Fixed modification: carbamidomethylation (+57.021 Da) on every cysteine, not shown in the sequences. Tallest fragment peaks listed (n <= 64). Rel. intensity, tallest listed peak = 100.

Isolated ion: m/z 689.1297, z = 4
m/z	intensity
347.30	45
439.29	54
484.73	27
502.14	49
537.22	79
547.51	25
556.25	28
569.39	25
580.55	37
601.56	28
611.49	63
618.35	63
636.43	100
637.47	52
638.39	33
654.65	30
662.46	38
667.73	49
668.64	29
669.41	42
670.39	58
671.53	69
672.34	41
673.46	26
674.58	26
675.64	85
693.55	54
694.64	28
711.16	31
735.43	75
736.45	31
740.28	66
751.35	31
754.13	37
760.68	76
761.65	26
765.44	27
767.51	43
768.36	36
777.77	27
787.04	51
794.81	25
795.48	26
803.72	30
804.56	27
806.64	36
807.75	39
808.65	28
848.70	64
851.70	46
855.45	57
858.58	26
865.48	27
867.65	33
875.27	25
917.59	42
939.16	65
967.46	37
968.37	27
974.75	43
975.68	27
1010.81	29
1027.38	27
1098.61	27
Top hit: AGKPLLIIAEDVE(me)GEALATLVVNTM(ox)R
Conf.: 0.15
Other contenders: AGKPLLIIAEDVEGE(me)ALATLVVNTM(ox)R (0.15); another sequence or form (0.70)
The peaks do not settle the modification site.
Measured neutral mass: 2752.490 Da
Ion assignments, taking the likeliest candidate:
347.30	45	b7++
439.29	54	none
484.73	27	none
502.14	49	none
537.22	79	y4
547.51	25	none
556.25	28	none
569.39	25	none
580.55	37	b6
601.56	28	none
611.49	63	none
618.35	63	none
636.43	100	y5
637.47	52	y5 M+1
638.39	33	none
654.65	30	none
662.46	38	none
667.73	49	none
668.64	29	none
669.41	42	none
670.39	58	none
671.53	69	none
672.34	41	none
673.46	26	none
674.58	26	none
675.64	85	none
693.55	54	b7
694.64	28	b7 M+1
711.16	31	b14++
735.43	75	y6
736.45	31	y6 M+1
740.28	66	none
751.35	31	none
754.13	37	none
760.68	76	none
761.65	26	none
765.44	27	none
767.51	43	y14++
768.36	36	none
777.77	27	none
787.04	51	none
794.81	25	none
795.48	26	none
803.72	30	none
804.56	27	none
806.64	36	b8
807.75	39	none
808.65	28	none
848.70	64	none
851.70	46	none
855.45	57	none
858.58	26	b17-H2O++
865.48	27	y16-H2O++
867.65	33	b17++
875.27	25	none
917.59	42	none
939.16	65	y17++
967.46	37	none
968.37	27	none
974.75	43	y18++
975.68	27	none
1010.81	29	none
1027.38	27	none
1098.61	27	none

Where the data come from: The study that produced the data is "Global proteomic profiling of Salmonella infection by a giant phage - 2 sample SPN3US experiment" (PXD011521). Digestion of the proteins employed trypsin. Acquired on LTQ Orbitrap Velos. Expect fragment mass errors of up to 0.5 m/z.